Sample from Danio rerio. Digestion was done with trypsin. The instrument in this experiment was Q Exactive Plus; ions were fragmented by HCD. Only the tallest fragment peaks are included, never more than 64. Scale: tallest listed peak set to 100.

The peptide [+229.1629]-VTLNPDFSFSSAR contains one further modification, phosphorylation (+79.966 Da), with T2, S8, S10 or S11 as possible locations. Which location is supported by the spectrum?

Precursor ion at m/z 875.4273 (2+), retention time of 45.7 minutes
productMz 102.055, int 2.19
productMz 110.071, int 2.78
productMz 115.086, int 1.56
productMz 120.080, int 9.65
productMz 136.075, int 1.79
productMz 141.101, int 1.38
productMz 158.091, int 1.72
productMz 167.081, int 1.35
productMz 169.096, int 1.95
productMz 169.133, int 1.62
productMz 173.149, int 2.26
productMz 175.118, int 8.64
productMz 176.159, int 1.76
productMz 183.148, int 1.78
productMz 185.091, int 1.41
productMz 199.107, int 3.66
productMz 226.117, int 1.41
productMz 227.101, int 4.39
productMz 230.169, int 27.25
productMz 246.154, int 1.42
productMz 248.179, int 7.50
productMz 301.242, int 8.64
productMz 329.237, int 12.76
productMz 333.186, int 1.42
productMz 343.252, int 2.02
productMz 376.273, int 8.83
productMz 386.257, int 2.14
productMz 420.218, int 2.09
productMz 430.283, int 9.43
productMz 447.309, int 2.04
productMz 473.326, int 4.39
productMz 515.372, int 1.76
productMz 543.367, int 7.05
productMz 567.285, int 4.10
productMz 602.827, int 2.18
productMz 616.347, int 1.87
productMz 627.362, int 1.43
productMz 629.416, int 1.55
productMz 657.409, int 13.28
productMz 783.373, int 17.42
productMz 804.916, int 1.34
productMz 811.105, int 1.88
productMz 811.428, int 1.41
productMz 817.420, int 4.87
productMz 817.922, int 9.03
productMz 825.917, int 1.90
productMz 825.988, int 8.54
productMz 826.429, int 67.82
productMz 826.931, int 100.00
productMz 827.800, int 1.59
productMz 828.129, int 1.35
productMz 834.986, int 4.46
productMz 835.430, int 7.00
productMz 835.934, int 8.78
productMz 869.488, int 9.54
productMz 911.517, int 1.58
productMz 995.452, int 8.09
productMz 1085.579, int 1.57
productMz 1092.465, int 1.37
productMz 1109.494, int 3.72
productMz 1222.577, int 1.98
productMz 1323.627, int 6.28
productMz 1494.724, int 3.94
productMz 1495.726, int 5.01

Site assignment: S8 ([+229.1629]-VTLNPDFS[+79.9663]FSSAR). Placement on S8 fits y(4) at 420.218 and y(5) at 567.285; placement on S10 does not. ion(s): y(3) at 333.186, y(4) at 420.218 and y(5) at 567.285 | fits: S8 | does not fit: S11. When tested against b(2) at 430.283, b(4) at 657.409 and b(6) at 869.488, the placement at S8 holds and the placement at T2 does not.

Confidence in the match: 0.99
Fragment matches: 120.080 Imm-F; 158.091 y(1)-NH3; 175.118 y(1); 230.169 cleaved tag; 246.154 y(2); 301.242 a(1); 329.237 b(1); 333.186 y(3); 420.218 y(4); 430.283 b(2); 515.372 a(3); 543.367 b(3); 567.285 y(5); 629.416 a(4); 657.409 b(4); 783.373 y(7)-H3PO4; 826.429 precursor-H3PO4(2+); 826.931 precursor-H3PO4(2+)+i; 869.488 b(6); 995.452 y(9)-H3PO4; 1085.579 b(8)-H3PO4; 1109.494 y(10)-H3PO4; 1222.577 y(11)-H3PO4; 1323.627 y(12)-H3PO4